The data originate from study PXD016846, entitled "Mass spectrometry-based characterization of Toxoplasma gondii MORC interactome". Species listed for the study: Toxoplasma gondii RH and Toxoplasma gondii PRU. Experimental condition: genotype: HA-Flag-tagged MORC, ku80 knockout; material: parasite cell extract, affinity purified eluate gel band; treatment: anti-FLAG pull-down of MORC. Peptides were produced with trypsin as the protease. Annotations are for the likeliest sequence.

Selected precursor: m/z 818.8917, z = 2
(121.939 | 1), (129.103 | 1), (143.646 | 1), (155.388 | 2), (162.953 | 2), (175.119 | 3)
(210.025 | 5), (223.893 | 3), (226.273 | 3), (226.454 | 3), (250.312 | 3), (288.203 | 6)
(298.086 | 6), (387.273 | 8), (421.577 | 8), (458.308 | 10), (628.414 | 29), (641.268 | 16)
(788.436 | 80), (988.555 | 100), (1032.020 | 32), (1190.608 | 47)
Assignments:
175.119 y1
288.203 y2
387.273 y3
458.308 y4
628.414 y6
788.436 y7
988.555 y9
1190.608 y11
Shortlist:
#1 C(+57.02)TANSDSLC(+57.02)GLAVLR, probability 99%
Calculated mass: 1635.7709 Da; Precursor error: -1.2 ppm; Bonds covered: 8 of 14